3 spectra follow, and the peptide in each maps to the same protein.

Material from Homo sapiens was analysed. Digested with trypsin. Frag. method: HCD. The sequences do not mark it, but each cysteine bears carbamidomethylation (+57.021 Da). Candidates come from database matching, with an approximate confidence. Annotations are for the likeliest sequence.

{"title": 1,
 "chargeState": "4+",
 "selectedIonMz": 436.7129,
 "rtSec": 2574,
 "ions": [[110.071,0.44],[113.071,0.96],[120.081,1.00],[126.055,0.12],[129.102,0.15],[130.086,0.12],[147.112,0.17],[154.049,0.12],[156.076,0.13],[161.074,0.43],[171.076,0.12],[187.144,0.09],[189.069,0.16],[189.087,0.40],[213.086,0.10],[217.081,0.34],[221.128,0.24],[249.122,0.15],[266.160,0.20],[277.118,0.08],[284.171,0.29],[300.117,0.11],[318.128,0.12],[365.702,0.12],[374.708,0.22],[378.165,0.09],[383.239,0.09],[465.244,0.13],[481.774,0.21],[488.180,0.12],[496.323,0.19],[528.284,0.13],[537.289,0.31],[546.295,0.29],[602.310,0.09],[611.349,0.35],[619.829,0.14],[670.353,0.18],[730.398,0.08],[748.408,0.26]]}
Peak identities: 147.112 y(1) +K, 284.171 y(2) +H, 383.239 y(3) +V, 496.323 y(4) +L, 611.349 y(5) +N(deam), 748.408 y(6) +H, 374.708 y(6)²⁺, 481.774 y(8)²⁺ +TL, 546.295 y(9)²⁺ +E, 619.829 y(10)²⁺ +F, 670.353 y(11)²⁺ +T, 189.069 b(2) +GM, 129.102 y(1)-H2O, 130.086 y(1)-NH3, 266.160 y(2)-H2O, 537.289 y(9)-H2O²⁺, 488.180 b(5)-H2O, 161.074 a(2), 189.087 int. SE-CO, 217.081 int. SE, 221.128 int. TF-CO, 249.122 int. TF, 277.118 int. FE, 300.117 int. SET-H2O, 318.128 int. SET, 378.165 int. ETF, 465.244 int. HN(deam)LV, 110.071 Imm-H, 120.081 Imm-F
Interpretation: GMSETFETLHN(deam)LVHK
Reliability: almost certain

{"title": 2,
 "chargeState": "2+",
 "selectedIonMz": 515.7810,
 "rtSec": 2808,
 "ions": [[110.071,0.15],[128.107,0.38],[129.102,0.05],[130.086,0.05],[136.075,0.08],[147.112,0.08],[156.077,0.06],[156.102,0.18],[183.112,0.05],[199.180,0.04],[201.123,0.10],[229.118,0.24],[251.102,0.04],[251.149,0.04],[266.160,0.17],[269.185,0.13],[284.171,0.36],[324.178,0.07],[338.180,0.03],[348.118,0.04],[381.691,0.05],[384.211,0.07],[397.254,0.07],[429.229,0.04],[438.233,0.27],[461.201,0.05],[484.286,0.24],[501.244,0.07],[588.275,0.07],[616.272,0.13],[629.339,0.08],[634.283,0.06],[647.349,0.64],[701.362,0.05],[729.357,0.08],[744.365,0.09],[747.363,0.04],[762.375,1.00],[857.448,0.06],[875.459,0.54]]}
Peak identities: 147.112 y(1) +K, 284.171 y(2) +H, 397.254 y(3) +L, 484.286 y(4) +S, 647.349 y(5) +Y, 324.178 y(5)²⁺, 762.375 y(6) +D, 381.691 y(6)²⁺, 875.459 y(7) +L, 438.233 y(7)²⁺, 156.102 b(1) +(ac)-L, 269.185 b(2) +L, 384.211 b(3) +D, 129.102 y(1)-H2O, 130.086 y(1)-NH3, 266.160 y(2)-H2O, 629.339 y(5)-H2O, 744.365 y(6)-H2O, 857.448 y(7)-H2O, 429.229 y(7)-H2O²⁺, 128.107 a(1), 183.112 int. SL-H2O, 201.123 int. SL, 229.118 int. LD, 251.102 int. YS, 251.149 int. LH, 338.180 int. SLH, 501.244 int. YSLH, 110.071 Imm-H, 136.075 Imm-Y
Interpretation: (ac)-LLDYSLHK
Reliability: almost certain

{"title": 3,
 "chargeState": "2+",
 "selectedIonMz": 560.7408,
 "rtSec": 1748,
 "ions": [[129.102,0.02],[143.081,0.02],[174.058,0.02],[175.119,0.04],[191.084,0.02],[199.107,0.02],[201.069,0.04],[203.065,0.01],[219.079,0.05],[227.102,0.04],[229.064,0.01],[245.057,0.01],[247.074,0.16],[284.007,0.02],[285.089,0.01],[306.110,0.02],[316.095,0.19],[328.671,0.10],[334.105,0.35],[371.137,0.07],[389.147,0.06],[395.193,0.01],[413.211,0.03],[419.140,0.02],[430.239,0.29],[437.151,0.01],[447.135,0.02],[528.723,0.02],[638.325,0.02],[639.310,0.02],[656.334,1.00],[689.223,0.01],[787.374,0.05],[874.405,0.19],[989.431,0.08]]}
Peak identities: 175.119 y(1) +R, 430.239 y(4) +PAS, 656.334 y(6) +PE, 328.671 y(6)²⁺, 787.374 y(7) +M, 874.405 y(8) +S, 989.431 y(9) +D, 247.074 b(2) +MD, 334.105 b(3) +S, 413.211 y(4)-NH3, 638.325 y(6)-H2O, 639.310 y(6)-NH3, 229.064 b(2)-H2O, 316.095 b(3)-H2O, 447.135 b(4)-H2O, 219.079 a(2), 306.110 a(3), 199.107 int. PE-CO, 203.065 int. DS, 227.102 int. PE, 395.193 int. PEPA
Interpretation: MDSMPEPASR
Reliability: almost certain

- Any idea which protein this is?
  Protein canopy homolog 3 (CNPY3, Q9BT09).

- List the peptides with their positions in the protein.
  MDSMPEPASR (1-10), LLDYSLHK (107-114), GMSETFETLHNLVHK (125-139).

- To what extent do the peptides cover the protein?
  Out of 278 residues, 33; that is 12%.